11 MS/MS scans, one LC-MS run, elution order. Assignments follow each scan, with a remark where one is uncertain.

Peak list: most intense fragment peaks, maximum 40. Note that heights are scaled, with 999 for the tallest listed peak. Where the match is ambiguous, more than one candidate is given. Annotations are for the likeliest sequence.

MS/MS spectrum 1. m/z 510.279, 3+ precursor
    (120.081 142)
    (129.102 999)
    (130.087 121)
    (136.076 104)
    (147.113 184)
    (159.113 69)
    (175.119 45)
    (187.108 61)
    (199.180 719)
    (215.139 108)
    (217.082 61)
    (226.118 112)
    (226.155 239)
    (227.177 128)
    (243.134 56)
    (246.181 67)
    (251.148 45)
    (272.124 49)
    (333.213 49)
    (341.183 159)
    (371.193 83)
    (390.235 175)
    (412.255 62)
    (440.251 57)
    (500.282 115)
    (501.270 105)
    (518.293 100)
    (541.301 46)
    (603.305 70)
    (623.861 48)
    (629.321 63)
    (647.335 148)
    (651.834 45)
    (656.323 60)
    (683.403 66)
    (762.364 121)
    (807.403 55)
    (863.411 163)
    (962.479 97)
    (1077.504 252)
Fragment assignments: {"y1 +K": 147.113, "y2 +V": 246.181, "y3 +S": 333.213, "y4 +G": 390.235, "y5 +Q": 518.293, "y6 +E": 647.335, "y7 +D": 762.364, "y8 +T": 863.411, "y9 +V": 962.479, "y10 +D": 1077.504, "y11^2 +K": 603.305, "y12^2 +P": 651.834, "b2 +IL": 227.177, "y1-H2O": 129.102, "y1-NH3": 130.087, "y4-NH3^2": 187.108, "y5-H2O": 500.282, "y5-NH3": 501.270, "y6-H2O": 629.321, "a2": 199.180, "internal-TD": 217.082, "internal-PK": 226.155, "internal-PKD": 341.183, "internal-PKDV": 440.251, "internal-PKDVT": 541.301, "internal-PKDVTD": 656.323}
Putative peptide: ILPKDVTDEQGSVK
How sure: almost certain, 99%
Modifications: none

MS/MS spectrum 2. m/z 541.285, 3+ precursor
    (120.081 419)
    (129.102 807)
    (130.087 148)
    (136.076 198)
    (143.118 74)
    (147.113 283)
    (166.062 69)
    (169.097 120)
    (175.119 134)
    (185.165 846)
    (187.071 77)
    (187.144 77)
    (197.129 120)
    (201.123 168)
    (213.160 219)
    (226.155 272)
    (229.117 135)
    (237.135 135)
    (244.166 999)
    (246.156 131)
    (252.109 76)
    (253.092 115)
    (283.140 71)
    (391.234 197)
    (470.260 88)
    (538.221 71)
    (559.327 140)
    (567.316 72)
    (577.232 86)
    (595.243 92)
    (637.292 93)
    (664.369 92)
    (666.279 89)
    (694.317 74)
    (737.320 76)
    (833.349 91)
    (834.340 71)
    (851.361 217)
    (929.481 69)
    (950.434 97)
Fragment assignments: {"y1 +K": 147.113, "y2 +P": 244.166, "y3 +F": 391.234, "y5 +PA": 559.327, "y9": 929.481, "b2 +IV": 213.160, "y1-H2O": 129.102, "y1-NH3": 130.087, "y2-H2O": 226.155, "a2": 185.165, "internal-PA": 169.097, "internal-VE-CO": 201.123, "internal-VE": 229.117, "internal-HN": 252.109, "internal-DH": 253.092, "internal-ANP": 283.140, "imm(F)": 120.081}
Putative peptide: IVEVDHNAANPAFPK
How sure: highly likely, 90%
Modifications: none

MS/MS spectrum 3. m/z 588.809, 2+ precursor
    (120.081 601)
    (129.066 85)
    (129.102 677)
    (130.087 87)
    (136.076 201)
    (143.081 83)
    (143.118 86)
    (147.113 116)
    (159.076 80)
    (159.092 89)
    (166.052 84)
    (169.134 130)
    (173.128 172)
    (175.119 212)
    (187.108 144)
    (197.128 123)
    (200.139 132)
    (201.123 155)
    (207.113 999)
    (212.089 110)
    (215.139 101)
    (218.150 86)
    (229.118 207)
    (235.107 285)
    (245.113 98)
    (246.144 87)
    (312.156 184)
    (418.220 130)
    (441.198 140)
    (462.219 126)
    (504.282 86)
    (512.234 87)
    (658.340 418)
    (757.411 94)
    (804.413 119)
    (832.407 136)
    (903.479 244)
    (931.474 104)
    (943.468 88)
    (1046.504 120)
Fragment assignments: {"y2 +NL": 246.144, "b2 +AG": 129.066, "b8": 832.407, "b9 +V": 931.474, "y2-NH3": 229.118, "a8": 804.413, "a9": 903.479, "imm(F)": 120.081}
Putative peptide: AGNNFRTAVNL
How sure: about even, 55%

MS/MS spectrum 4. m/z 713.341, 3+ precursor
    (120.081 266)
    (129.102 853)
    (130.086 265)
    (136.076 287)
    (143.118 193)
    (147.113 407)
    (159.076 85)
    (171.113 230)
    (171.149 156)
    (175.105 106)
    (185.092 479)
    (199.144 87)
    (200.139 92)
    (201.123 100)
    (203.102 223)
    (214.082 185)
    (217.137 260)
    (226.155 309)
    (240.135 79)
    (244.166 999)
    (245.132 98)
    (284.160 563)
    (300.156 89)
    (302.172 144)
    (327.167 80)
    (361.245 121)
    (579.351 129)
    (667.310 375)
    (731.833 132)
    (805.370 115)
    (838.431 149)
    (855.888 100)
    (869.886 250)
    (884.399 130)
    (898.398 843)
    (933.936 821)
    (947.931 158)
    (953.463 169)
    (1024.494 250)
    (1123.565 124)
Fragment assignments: {"y1 +K": 147.113, "y2 +P": 244.166, "b3 +(fo)-GGA": 214.082, "b4 +L": 327.167, "b12^2": 667.310, "b13^2 +E": 731.833, "b14^2 +F": 805.370, "b15^2 +E": 869.886, "b16^2 +G": 898.398, "b17^2 +V": 947.931, "y1-H2O": 129.102, "y1-NH3": 130.086, "y2-H2O": 226.155, "internal-TG": 159.076, "imm(F)": 120.081, "imm(Y)": 136.076}
Putative peptide: (fo)-GGALTGREERYDEFEGVPK
How sure: more likely than not, 75%

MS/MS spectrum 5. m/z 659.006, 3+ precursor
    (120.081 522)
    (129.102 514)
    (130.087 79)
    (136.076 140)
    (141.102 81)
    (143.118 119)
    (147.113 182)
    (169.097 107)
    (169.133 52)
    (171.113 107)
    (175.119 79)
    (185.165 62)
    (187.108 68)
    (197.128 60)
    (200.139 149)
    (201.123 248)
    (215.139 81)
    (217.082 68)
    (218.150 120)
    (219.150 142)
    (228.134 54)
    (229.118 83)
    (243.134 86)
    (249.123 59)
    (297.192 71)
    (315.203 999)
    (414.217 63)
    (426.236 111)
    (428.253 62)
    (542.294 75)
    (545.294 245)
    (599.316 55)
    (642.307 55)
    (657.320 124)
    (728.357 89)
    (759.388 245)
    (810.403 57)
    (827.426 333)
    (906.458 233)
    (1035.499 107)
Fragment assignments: {"y1 +K": 147.113, "y2 +A": 218.150, "y3 +P": 315.203, "y5 +TE": 545.294, "y7 +VD": 759.388, "y8 +F": 906.458, "y9 +E": 1035.499, "b2 +VA": 171.113, "b4 +KE": 428.253, "b5 +N": 542.294, "b6 +G": 599.316, "b8 +LD": 827.426, "b8^2": 414.217, "y1-H2O": 129.102, "y1-NH3": 130.087, "y2-H2O": 200.139, "y2-NH3": 201.123, "y3-H2O": 297.192, "y4-H2O": 426.236, "y6-H2O": 642.307, "b3-H2O^2": 141.102, "b8-NH3": 810.403, "a2": 143.118, "internal-PA": 169.097, "internal-IE-CO": 215.139, "internal-DT": 217.082, "internal-LD": 229.118, "internal-IE": 243.134, "imm(F)": 120.081}
Putative peptide: VAKENGLDIEFVDTEPAK
How sure: almost certain, 99%
Modifications: none

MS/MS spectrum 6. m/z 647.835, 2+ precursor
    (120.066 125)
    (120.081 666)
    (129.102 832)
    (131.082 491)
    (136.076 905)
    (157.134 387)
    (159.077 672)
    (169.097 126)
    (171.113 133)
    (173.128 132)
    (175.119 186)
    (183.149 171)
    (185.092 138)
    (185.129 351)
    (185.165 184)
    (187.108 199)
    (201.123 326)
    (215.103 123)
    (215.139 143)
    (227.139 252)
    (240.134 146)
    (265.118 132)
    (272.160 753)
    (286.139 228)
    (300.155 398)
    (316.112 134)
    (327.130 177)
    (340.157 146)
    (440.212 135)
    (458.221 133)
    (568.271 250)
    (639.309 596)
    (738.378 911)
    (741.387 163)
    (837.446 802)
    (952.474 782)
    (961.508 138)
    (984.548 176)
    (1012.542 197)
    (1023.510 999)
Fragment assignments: {"y1 +T": 120.066, "y4 +REY": 568.271, "y5 +A": 639.309, "y6 +V": 738.378, "y7 +V": 837.446, "y8 +D": 952.474, "y9 +A": 1023.510, "b2 +SA": 159.077, "b3 +I": 272.160, "b5 +AD": 458.221, "b10": 1012.542, "y2-H2O": 265.118, "b5-H2O": 440.212, "a2": 131.082, "a10": 984.548, "internal-AI-CO": 157.134, "internal-VA": 171.113, "internal-AI": 185.129, "internal-DV-CO": 187.108, "internal-DV": 215.103, "internal-ADV": 286.139, "internal-IAD": 300.155, "imm(Y)": 136.076}
Putative peptide: SAIADVVAREYT
How sure: almost certain, 99%
Modifications: none

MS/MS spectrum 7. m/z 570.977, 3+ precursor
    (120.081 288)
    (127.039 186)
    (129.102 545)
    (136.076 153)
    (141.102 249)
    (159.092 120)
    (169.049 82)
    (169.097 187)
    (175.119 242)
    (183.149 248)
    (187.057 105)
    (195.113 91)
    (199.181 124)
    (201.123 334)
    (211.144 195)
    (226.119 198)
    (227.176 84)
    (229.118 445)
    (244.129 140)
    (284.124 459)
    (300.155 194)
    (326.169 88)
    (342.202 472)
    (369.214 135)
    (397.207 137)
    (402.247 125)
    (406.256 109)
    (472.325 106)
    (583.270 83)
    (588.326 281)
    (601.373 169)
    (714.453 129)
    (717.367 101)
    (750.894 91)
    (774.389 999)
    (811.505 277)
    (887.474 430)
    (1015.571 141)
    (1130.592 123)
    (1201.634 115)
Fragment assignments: {"y1 +R": 175.119, "y3 +VQ": 402.247, "y4 +W": 588.326, "y5 +E": 717.367, "y6 +G": 774.389, "y7 +I": 887.474, "y8 +K": 1015.571, "y9 +D": 1130.592, "y10 +A": 1201.634, "y13^2 +ADI": 750.894, "b2 +LP": 211.144, "b4 +AD": 397.207, "a2": 183.149, "a4": 369.214, "internal-PAD": 284.124, "internal-ADI": 300.155, "internal-PADIAD": 583.270, "imm(W)": 159.092}
Putative peptide: LPADIADKIGEWVQR
How sure: almost certain, 99%
Modifications: none

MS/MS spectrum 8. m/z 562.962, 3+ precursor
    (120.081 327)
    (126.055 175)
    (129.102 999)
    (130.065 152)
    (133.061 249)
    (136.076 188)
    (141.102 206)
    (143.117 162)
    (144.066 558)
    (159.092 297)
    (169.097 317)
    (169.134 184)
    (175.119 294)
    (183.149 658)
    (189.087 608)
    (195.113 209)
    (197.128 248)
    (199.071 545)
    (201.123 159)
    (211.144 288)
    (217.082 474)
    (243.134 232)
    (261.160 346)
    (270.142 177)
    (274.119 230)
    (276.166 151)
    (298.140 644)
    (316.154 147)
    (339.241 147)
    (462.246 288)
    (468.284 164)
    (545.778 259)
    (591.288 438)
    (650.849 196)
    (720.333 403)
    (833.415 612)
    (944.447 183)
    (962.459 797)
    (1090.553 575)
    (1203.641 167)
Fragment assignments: {"y1 +R": 175.119, "y2 +T": 276.166, "y3 +W": 462.246, "y4 +E": 591.288, "y5 +E": 720.333, "y6 +L": 833.415, "y7 +E": 962.459, "y8 +K": 1090.553, "y8^2": 545.778, "y9 +L": 1203.641, "y10^2 +P": 650.849, "b2 +DT": 217.082, "b3 +V": 316.154, "y7-H2O": 944.447, "b2-H2O": 199.071, "b3-H2O": 298.140, "a2": 189.087, "internal-AP-CO": 141.102, "internal-AP": 169.097, "internal-PL-CO": 183.149, "internal-TV": 201.123, "internal-PL": 211.144, "internal-EL": 243.134, "internal-PLK": 339.241, "internal-PLKE": 468.284, "imm(W)": 159.092}
Putative peptide: DTVAPLKELEEWTR
How sure: almost certain, 99%
Modifications: none

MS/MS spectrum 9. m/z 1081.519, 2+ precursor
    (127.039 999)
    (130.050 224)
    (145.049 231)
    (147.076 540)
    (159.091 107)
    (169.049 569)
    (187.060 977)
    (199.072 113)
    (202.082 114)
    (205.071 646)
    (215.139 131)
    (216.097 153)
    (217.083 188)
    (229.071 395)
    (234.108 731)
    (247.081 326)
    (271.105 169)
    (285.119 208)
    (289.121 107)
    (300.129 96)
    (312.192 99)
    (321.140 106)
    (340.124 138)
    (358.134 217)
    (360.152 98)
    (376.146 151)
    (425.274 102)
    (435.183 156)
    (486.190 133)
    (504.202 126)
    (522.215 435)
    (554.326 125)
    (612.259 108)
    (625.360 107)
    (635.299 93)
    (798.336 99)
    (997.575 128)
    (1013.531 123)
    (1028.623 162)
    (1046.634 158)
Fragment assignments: {"y1 +Q": 147.076, "y2 +S": 234.108, "y3 +S": 321.140, "y5 +GG": 435.183, "y6 +S": 522.215, "y7 +I": 635.299, "y1-NH3": 130.050, "y2-H2O": 216.097, "y2-NH3": 217.083, "y4-H2O": 360.152, "y6-H2O": 504.202, "b7-H2O": 612.259, "b8-H2O": 798.336, "internal-SGG": 202.082, "internal-NGQ": 300.129, "imm(W)": 159.091}
Putative peptide: LASEDGGWVNGQVLTISGGSSQ
How sure: highly likely, 90%
Modifications: none

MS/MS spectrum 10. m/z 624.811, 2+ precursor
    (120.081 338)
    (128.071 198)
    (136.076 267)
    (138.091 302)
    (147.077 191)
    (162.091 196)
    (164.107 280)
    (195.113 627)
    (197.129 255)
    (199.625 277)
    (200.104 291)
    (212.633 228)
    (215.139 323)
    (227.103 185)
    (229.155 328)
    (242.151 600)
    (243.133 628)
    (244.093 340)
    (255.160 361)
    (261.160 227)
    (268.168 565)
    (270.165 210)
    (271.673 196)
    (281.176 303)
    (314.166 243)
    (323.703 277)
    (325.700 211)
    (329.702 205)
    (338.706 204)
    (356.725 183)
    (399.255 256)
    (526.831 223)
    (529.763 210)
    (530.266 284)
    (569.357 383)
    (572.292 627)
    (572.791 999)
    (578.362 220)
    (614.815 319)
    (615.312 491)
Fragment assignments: {"b2 +IE": 243.133, "y2-H2O": 242.151, "y3-NH3": 314.166, "a2": 215.139}
Putative peptide: IESALSDAMAQL
How sure: less likely, 35%

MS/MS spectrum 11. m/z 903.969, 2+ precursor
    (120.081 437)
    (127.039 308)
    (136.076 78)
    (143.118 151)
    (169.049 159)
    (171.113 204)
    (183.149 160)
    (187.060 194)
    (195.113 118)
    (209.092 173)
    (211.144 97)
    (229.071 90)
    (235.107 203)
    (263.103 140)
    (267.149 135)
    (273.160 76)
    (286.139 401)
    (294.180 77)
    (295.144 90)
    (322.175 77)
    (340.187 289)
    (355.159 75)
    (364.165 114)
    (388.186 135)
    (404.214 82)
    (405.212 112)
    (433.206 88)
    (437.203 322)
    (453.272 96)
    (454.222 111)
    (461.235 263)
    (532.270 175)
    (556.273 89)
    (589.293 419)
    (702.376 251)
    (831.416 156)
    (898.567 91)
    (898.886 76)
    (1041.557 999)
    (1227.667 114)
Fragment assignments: {"y4": 404.214, "y5 +G": 461.235, "y6 +A": 532.270, "y7 +G": 589.293, "y8 +L": 702.376, "y9 +E": 831.416, "y11 +PI": 1041.557, "y13 +SV": 1227.667, "b2 +GL": 171.113, "b3 +D": 286.139, "b4 +F": 433.206, "a2": 143.118, "a4": 405.212, "internal-PI-CO": 183.149, "internal-PI": 211.144, "internal-FS": 235.107, "internal-DF": 263.103, "internal-FF-CO": 267.149, "internal-FF": 295.144, "internal-PIE-H2O": 322.175, "internal-PIE": 340.187, "internal-PIEL": 453.272, "imm(F)": 120.081}
Putative peptide: GLDFFSVPIELGAGGAEK
How sure: almost certain, 99%
Modifications: none

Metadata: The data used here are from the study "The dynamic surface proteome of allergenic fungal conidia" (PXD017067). Live conidia washed in ammonium bicarbonate, shaved with trypsin for 5 min, filtered and dried; secreted proteins purified by C4 SPE and digested. Nano-RSLC C18 reversed-phase, Q Exactive Plus/HF, positive mode, Top10 DDA with HCD. Experimental condition: organism: Alternaria alternata; material: resting conidia. Digest: trypsin.